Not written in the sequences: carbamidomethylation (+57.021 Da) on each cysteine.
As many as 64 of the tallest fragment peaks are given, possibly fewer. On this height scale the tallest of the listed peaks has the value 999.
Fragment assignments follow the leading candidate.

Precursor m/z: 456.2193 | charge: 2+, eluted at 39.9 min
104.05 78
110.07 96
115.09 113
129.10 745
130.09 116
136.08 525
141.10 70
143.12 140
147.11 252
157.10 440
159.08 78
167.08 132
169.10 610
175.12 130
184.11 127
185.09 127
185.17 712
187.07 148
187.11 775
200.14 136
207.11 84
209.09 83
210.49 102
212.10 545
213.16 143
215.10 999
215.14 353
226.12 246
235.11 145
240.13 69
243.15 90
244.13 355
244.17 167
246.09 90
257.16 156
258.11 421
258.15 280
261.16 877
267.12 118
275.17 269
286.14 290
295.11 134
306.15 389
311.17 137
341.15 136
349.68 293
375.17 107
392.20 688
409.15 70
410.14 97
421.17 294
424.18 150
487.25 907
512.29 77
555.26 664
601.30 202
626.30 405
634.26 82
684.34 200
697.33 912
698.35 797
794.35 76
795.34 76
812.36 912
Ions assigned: 104.05: immonium M, 129.10: y1-H2O, 130.09: y1-NH3, 136.08: immonium Y, 147.11: y1, 159.08: internal DA-CO, 187.07: internal DA, 187.11: a2, 207.11: internal AY-CO, 215.10: b2, 235.11: internal AY, 243.15: y2-H2O, 244.13: y2-NH3, 246.09: internal MN, 258.11: internal DAA, 258.15: a3, 261.16: y2, 267.12: internal YM-CO, 286.14: b3, 295.11: internal YM, 306.15: internal AAY, 375.17: y3-NH3, 392.20: y3, 409.15: internal YMN, 421.17: internal DAAY, 555.26: y4, 626.30: y5, 697.33: y6, 794.35: y7-H2O, 795.34: y7-NH3, 812.36: y7
Top hit: VDAAYMNK - 99%
Mods: none
Calculated monoisotopic mass: 910.4219 Da
Order not shown by the fragments: none

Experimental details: This sample is of Homo sapiens origin. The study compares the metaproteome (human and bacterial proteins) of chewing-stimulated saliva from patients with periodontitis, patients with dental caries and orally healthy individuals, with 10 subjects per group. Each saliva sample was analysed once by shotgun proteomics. Recorded for this sample: material: stimulated saliva; extract: LysC and trypsin digest; method: nano-LC C18 reversed phase, Q Exactive HF, top12 DDA HCD. Precursor fragmentation: HCD.